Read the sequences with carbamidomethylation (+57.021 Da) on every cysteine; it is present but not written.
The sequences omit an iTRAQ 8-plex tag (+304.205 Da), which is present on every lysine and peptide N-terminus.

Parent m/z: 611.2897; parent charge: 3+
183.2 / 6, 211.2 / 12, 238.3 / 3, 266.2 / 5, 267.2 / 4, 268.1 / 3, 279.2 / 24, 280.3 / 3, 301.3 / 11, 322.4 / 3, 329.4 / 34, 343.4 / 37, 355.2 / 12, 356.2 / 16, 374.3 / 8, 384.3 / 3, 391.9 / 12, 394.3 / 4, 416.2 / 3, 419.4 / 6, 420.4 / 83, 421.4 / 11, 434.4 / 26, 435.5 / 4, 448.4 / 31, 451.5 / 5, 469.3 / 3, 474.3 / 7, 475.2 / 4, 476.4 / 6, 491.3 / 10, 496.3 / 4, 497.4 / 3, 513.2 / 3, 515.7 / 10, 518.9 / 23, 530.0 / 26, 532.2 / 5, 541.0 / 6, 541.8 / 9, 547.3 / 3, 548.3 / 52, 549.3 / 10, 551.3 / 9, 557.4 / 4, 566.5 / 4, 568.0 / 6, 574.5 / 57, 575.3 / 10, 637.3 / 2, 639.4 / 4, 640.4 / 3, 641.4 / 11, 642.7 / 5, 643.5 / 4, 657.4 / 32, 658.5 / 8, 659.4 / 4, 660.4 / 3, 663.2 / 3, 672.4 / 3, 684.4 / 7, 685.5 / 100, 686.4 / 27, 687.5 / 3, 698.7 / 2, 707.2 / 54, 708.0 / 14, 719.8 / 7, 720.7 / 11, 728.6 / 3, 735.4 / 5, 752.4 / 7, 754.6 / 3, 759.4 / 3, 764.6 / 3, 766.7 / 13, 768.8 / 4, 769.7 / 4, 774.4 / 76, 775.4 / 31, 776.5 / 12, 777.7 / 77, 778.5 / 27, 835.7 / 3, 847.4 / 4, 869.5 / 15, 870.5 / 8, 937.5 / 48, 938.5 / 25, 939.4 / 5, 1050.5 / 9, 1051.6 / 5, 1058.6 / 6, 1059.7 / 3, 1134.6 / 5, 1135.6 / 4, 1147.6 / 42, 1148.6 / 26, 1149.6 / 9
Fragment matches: 279.2 -> y2 +PY; 416.2 -> y3 +D(+21.98); 774.4 -> y6 +PFN; 937.5 -> y7 +Y; 1050.5 -> y8 +L; 1147.6 -> y9 +P; 707.2 -> y12^2+ +AGH; 420.4 -> b1 +D; 491.3 -> b2 +A; 548.3 -> b3 +G; 685.5 -> b4 +H; 343.4 -> b4^2+; 391.9 -> b5^2+ +P; 448.4 -> b6^2+ +L; 1058.6 -> b7 +Y; 530.0 -> b7^2+; 777.7 -> b11^2+; 657.4 -> a4; 421.4 -> b1 M+1; 549.3 -> b3 M+1; 686.4 -> b4 M+1; 775.4 -> y6 M+1; 938.5 -> y7 M+1; 1051.6 -> y8 M+1; 1059.7 -> b7 M+1; 1148.6 -> y9 M+1
Plausible peptides:
  DAGHPLYPFNDPY with a sodium ion in place of a proton (+21.982 Da); the site is not settled (confidence 0.90)
Protein match: Aldo-keto reductase family 1 member A1 (Akr1a1, P51635)
Observed mass: 1830.847 Da

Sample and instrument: The sample was prepared from Rattus rattus. The sample: material: INS-1E insulinoma cells; strain: INS-1E. Cleavage enzyme: trypsin. Note that the data were acquired on LTQ Orbitrap Velos with CID fragmentation. Fragment tolerance: 0.5 m/z.